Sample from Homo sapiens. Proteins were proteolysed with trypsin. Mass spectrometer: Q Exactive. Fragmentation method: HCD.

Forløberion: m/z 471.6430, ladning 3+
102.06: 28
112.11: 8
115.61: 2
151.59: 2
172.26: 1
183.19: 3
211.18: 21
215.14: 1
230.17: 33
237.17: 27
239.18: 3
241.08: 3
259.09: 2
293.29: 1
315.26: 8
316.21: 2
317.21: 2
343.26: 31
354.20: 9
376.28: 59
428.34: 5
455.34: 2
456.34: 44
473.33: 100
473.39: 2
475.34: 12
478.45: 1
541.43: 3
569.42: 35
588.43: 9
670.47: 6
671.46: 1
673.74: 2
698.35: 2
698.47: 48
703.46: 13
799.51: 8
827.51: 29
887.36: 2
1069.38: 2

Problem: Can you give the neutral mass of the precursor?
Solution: Using (m/z − 1.00728) × 3, the mass is 1411.907 Da.

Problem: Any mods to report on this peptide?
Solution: Yes. To report: a TMT 6/10/11-plex tag on the N-terminus and a TMT 6/10/11-plex tag on K8.

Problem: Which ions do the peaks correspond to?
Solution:
y_1: 376.28
y_2: 473.33
y_2(2+): 237.17
b_1: 343.26
b_2: 456.34
b_3: 569.42
b_4: 698.47
b_5: 827.51
a_1: 315.26
a_2: 428.34
a_3: 541.43
a_4: 670.47
internal EE-18: 241.08
internal EE: 259.09
Imm-E: 102.06
intact tag: 230.17

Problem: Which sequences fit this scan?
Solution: [+229.1629]-IIIEELPK[+229.1629]
Certainty: 0.99

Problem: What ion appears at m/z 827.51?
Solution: m/z 827.51, ion b_5, the first 5 residues (IIIEE), charge 1+.

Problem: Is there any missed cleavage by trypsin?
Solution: Missed cleavages: none.

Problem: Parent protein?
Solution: Collagen triple helix repeat-containing protein 1 (CTHRC1, Q96CG8), residues 236 to 243.

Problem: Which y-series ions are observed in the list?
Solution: y1 and y2.